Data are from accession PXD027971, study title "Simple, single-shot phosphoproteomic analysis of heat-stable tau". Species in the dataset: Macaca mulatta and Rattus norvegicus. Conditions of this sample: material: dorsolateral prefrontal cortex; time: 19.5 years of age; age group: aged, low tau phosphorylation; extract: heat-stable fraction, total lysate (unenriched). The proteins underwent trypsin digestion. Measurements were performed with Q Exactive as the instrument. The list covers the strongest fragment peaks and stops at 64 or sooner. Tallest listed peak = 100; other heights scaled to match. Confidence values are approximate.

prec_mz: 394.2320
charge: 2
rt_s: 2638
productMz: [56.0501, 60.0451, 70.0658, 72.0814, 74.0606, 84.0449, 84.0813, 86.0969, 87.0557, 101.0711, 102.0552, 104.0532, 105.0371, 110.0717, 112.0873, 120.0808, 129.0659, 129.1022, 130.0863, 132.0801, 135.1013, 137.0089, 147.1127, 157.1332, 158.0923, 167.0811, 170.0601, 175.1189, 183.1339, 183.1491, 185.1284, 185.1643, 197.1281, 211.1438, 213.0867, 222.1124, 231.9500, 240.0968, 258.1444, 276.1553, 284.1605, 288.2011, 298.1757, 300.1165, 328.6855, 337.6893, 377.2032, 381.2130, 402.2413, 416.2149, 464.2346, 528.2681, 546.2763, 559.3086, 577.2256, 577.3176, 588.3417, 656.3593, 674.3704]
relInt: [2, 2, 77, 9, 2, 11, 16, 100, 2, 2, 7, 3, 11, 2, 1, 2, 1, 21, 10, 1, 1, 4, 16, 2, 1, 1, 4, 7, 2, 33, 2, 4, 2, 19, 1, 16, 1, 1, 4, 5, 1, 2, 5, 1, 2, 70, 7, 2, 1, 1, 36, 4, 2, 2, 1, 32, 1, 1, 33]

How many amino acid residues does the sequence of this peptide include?
Peptide length = 7 residues.

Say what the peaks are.
147.1127 → y1 +K
276.1553 → y2 +E
377.2032 → y3 +T
464.2346 → y4 +S
577.3176 → y5 +L
674.3704 → y6 +P
337.6893 → y6 2+
211.1438 → b2 +LP
129.1022 → y1-H2O
130.0863 → y1-NH3
258.1444 → y2-H2O
559.3086 → y5-H2O
656.3593 → y6-H2O
328.6855 → y6-H2O 2+
183.1491 → a2
298.1757 → internal PLS
528.2681 → internal PLSTE
60.0451 → imm S
70.0658 → imm P
74.0606 → imm T
84.0449 → imm E-H2O
84.0813 → imm K-NH3
86.0969 → imm L/I
102.0552 → imm E

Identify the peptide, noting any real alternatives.
1. LPLSTEK [0.99]

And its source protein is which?
Erythrocyte membrane protein band 4.1 like 3 (EPB41L3, A0A5F7ZP96, Macaca mulatta), residues 1309 to 1315; the same sequence is also encoded elsewhere (other genes: 1).

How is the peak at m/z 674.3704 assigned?
The ion y6 gives the peak at m/z 674.3704; it corresponds to the last 6 residues (PLSTEK), charge 1+.

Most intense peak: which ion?
m/z 86.0969 represents imm L/I, namely the immonium ion of leucine or isoleucine.